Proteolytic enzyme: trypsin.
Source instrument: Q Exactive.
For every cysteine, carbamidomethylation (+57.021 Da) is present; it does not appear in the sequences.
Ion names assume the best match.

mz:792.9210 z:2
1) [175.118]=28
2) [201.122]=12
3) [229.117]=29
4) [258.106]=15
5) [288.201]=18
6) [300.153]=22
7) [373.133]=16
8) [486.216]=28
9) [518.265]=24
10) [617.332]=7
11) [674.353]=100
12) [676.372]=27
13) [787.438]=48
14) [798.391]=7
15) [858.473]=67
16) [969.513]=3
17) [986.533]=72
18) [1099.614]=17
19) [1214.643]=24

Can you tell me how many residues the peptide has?
A total of 15 residues.

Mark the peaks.
175.118 → y1
518.265 → y4
617.332 → y5
674.353 → y6
787.438 → y7
858.473 → y8
986.533 → y9
1099.614 → y10
1214.643 → y11
229.117 → b2
300.153 → b3
486.216 → b5
798.391 → b8
969.513 → y9-NH3
201.122 → a2
258.106 → int(DAA)
373.133 → int(DAAD)

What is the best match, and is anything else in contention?
1. LDAADIQAIGVTNQR (99%)